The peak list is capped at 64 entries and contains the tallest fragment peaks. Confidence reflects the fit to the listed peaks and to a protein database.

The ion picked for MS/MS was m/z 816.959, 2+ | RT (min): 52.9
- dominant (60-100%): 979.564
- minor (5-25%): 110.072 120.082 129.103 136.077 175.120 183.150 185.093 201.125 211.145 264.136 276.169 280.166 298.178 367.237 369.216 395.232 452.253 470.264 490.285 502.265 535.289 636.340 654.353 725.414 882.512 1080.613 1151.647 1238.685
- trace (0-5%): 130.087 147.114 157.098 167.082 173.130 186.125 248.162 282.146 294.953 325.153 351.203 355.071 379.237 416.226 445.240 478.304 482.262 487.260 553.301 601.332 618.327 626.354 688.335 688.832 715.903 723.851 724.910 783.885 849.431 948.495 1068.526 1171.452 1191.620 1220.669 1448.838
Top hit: PSPISATPPALVPETR, probability 99%
Calculated monoisotopic mass: 1631.8883 Da; Cleavages seen: 11 of 15; From protein: F-box only protein 42 (FBXO42, Q6P3S6); Protein's organism: Homo sapiens; Precursor neutral mass: 1631.903 Da; Order not fixed by the main ion series: P1-S2, P9-L11, P13-E14
Ions assigned: 157.098 [a2], 167.082 [b2-H2O], 173.130 [int(IS-CO)], 175.120 [y1], 183.150 [int(PI-CO)], 185.093 [b2], 201.125 [int(IS)], 211.145 [int(PI)], 264.136 [b3-H2O], 276.169 [y2], 280.166 [int(SPI-H2O)], 282.146 [b3], 298.178 [int(SPI)], 367.237 [a4], 369.216 [int(PISA)], 379.237 [int(PPAL)], 395.232 [b4], 470.264 [int(PISAT)], 478.304 [int(PPALV)], 482.262 [b5], 490.285 [y9^2], 502.265 [y4], 535.289 [b6-H2O], 553.301 [b6], 601.332 [y5], 626.354 [a7], 636.340 [b7-H2O], 654.353 [b7], 715.903 [y14-H2O^2], 724.910 [y14^2], 725.414 [y14^2 13C], 882.512 [y8], 979.564 [y9], 1080.613 [y10], 1151.647 [y11], 1220.669 [y12-H2O], 1238.685 [y12], 1448.838 [y14]

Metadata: In terms of species, the sample is from Homo sapiens. The sample was digested using trypsin. The experiment used HCD for fragmentation.